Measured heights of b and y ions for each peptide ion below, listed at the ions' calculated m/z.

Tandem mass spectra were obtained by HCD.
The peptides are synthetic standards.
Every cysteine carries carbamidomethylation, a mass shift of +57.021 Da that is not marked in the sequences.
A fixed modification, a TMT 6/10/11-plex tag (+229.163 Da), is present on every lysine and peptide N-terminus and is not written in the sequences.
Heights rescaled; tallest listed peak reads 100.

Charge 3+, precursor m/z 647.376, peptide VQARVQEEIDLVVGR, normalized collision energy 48
175.119	100	y1
232.140	21	y2
329.239	55	b1
331.209	25	y3
342.721	13	b4^2
392.256	2	b5^2
430.277	15	y4
456.285	9	b6^2
457.297	43	b2
520.806	12	b7^2
528.334	17	b3
543.361	63	y5
585.327	31	b8^2
641.869	8	b9^2
658.388	16	y6
699.383	67	b10^2
755.925	4	b11^2
771.472	8	y7
883.504	3	b14^2
900.515	7	y8
1029.557	6	y9
1169.648	4	b8
1256.684	2	y11
1397.759	4	b10

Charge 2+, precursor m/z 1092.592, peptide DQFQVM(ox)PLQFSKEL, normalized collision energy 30
345.197	64	b1
473.256	50	b2
618.402	23	y3
620.324	48	b3
705.434	41	y4
748.383	92	b4
847.451	100	b5
852.503	36	y5
962.524	13	b12^2
980.561	25	y6
994.487	41	b6
1027.045	19	b13^2
1190.698	83	y8
1204.623	5	b8
1332.682	4	b9
1337.734	13	y9
1436.802	5	y10
1564.861	4	y11

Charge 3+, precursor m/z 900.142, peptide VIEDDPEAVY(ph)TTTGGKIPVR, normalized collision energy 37
175.119	28	y1
329.239	45	b1
371.240	30	y3
442.323	12	b2
478.316	8	y7^2
484.324	6	y4
571.365	13	b3
629.888	5	y10^2
686.392	30	b4
751.402	8	y11^2
800.937	4	y12^2
801.419	100	b5
836.455	19	y13^2
900.977	26	y14^2
949.503	43	y15^2
955.625	11	y7
1027.515	17	b7
1056.673	6	y8
1098.552	20	b8
1157.720	12	y9
1197.620	6	b9
1258.768	11	y10

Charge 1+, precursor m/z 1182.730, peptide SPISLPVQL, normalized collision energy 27
260.160	2	y2
317.202	8	b1
456.282	14	y4
527.339	15	b3
569.366	3	y5
614.371	25	b4
727.455	100	b5
824.508	3	b6
866.535	13	y8
923.576	14	b7
1051.635	13	b8